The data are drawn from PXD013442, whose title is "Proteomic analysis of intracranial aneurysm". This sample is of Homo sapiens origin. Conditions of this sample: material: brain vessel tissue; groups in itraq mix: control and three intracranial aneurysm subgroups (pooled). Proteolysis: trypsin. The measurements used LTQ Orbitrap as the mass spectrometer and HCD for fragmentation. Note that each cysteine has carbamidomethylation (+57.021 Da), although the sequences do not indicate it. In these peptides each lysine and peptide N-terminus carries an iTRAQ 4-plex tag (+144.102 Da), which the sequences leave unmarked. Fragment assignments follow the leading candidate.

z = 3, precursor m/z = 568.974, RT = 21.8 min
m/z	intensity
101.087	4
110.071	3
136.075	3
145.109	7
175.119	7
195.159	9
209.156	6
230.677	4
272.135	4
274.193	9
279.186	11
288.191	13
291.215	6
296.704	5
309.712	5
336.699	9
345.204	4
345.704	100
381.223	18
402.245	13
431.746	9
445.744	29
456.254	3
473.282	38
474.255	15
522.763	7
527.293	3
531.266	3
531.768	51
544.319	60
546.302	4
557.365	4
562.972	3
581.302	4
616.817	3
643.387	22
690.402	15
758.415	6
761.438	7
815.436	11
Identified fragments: 175.12 (y1 +R), 402.25 (y3 +LN), 473.28 (y4 +A), 544.32 (y5 +A), 643.39 (y6 +V), 758.42 (y7 +D), 815.44 (y8 +G), 209.16 (b1(2+) +K), 288.19 (b3(2+) +AS), 690.40 (b4 +D), 345.70 (b4(2+)), 761.44 (b5 +A), 381.22 (b5(2+)), 445.74 (b6(2+) +E), 474.26 (b7(2+) +G), 531.77 (b8(2+) +D), 581.30 (b9(2+) +V), 616.82 (b10(2+) +A), 272.14 (y2-NH3), 456.25 (y4-NH3), 527.29 (y5-NH3), 557.37 (b3-H2O), 279.19 (b3-H2O(2+)), 336.70 (b4-H2O(2+)), 522.76 (b8-H2O(2+)), 562.97 (prec-H2O(3+)), 145.11 (tag ion)
Leading candidate: KASDAEGDVAALNR
Confidence in the match: almost certain
PTMs: only the fixed ones; Chemical formula: C65[13C]6H121N21[15N]2O25; Calculated monoisotopic mass: 1703.9046 Da; Intensity explained: 87%; Cleavages seen: 11 of 13; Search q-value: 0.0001; Source protein: Isoform 2 of Tropomyosin alpha-4 chain (TPM4, P67936-2); Location: 77-90; Residues whose order the peaks leave open: A2-S3, L12-N13